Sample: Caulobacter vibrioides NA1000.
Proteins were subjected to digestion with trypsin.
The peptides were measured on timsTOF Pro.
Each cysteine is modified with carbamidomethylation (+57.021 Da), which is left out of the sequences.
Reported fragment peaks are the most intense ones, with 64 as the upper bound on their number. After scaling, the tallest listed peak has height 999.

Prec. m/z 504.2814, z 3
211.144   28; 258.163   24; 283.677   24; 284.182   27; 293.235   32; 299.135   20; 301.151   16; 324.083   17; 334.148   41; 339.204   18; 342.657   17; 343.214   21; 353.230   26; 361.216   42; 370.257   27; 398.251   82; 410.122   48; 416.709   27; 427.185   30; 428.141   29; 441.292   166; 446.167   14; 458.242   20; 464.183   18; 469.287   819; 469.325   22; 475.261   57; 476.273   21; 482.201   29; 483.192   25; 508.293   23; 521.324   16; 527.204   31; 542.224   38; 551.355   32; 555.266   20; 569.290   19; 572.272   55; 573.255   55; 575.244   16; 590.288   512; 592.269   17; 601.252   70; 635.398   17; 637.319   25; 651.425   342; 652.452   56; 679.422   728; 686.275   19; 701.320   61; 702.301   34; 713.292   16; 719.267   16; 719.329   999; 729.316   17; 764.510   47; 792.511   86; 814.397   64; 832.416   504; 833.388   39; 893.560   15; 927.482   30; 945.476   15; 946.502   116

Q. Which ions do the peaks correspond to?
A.
  361.22 y(3)+ +SVR
  475.26 y(4)+ +N
  590.29 y(5)+ +D
  719.33 y(6)+ +E
  832.42 y(7)+ +I
  416.71 y(7)++
  398.25 b(4)+
  469.29 b(5)+ +A
  283.68 b(6)++ +P
  679.42 b(7)+ +L
  792.51 b(8)+ +I
  343.21 y(3)-H2O+
  458.24 y(4)-NH3+
  572.27 y(5)-H2O+
  573.26 y(5)-NH3+
  701.32 y(6)-H2O+
  702.30 y(6)-NH3+
  814.40 y(7)-H2O+
  927.48 y(8)-H2O+
  370.26 a(4)+
  441.29 a(5)+
  651.43 a(7)+
  764.51 a(8)+
  211.14 PL internal
  301.15 NSV internal

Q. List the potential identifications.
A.
1. RLGAAPLIEDNSVR - 99%

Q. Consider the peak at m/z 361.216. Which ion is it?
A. Peak m/z 361.216 -> y(3)+: the last 3 residues (SVR), charge 1+.

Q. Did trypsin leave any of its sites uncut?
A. The count is 1, after R1.

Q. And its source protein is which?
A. TonB-dependent receptor (CCNA_01203, A0A0H3C6R8), residues 575 to 588.